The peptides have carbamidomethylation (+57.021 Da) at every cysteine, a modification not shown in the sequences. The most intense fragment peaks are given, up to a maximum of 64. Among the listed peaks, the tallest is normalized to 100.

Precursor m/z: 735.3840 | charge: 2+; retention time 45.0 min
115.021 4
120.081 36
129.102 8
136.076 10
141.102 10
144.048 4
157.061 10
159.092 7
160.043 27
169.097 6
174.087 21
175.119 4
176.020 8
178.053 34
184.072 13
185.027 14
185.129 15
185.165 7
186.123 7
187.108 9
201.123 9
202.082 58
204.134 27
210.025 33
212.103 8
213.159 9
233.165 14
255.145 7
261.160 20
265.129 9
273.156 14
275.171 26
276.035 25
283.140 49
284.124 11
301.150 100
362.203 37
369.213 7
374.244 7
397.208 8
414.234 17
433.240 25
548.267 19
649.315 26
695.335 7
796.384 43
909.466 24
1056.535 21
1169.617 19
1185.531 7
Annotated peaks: no assignments
Suggested sequence: no peptide assigned
Precursor neutral mass: 1468.753 Da

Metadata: Sample source (organism): Macrostomum lignano. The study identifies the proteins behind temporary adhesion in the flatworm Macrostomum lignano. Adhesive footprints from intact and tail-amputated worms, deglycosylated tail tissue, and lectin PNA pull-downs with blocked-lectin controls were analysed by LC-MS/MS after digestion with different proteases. Experimental condition: strain: DV1; material: adhesive footprints. The proteins underwent trypsin digestion. Instrument: Q Exactive; fragmentation: HCD.